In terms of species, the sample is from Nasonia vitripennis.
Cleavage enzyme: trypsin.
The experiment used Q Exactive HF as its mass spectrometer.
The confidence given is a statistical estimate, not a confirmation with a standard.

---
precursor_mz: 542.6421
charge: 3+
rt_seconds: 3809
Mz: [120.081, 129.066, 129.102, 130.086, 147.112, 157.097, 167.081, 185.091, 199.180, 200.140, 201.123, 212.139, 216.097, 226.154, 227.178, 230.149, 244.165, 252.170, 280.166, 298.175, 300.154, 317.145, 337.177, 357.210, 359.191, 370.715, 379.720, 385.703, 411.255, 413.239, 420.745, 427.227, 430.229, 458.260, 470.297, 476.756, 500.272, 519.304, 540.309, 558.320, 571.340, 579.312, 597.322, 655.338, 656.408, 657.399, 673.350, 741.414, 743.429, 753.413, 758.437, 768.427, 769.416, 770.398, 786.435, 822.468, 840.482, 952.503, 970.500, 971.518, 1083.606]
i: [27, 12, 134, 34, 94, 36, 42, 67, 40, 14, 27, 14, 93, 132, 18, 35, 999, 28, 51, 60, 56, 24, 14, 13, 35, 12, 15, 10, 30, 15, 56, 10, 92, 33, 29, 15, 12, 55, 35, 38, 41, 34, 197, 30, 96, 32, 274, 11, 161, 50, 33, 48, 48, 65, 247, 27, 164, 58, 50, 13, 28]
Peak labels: 147.112 y1+; 244.165 y2+; 359.191 y3+; 430.229 y4+; 743.429 y7+; 840.482 y8+; 420.745 y8++; 216.097 b2+; 317.145 b3+; 558.320 b5+; 673.350 b6+; 337.177 b6++; 786.435 b7+; 1083.606 b10+; 129.102 y1-H2O+; 130.086 y1-NH3+; 226.154 y2-H2O+; 822.468 y8-H2O+; 427.227 b4-H2O+; 540.309 b5-H2O+; 655.338 b6-H2O+; 768.427 b7-H2O+; 952.503 b9-H2O+; 476.756 b9-H2O++; 758.437 a7+; 157.097 int(PS-CO); 167.081 int(PS-H2O); 185.091 int(PS); 201.123 int(SI); 212.139 int(TK-H2O); 230.149 int(TK); 280.166 int(IPS-H2O); 298.175 int(IPS); 300.154 int(LAD); 357.210 int(KID); 413.239 int(ILAD); 458.260 int(TKID); 470.297 int(KIDI); 597.322 int(PSILAD)
Sequence: TNTKIDIPSILADPK
Estimated confidence: very high
Other possibilities: none found
Modifications: none
Elemental formula: C72H124N18O24
Calculated monoisotopic mass: 1624.9036 Da
Cleavages seen: 11 of 14
From protein: Apolipophorins (100120378, A0A7M7G5E8)
Location: 830-844
Neutral mass: 1624.904 Da
Stretches of unproven order: T1-N2, K4-I5, S9-I10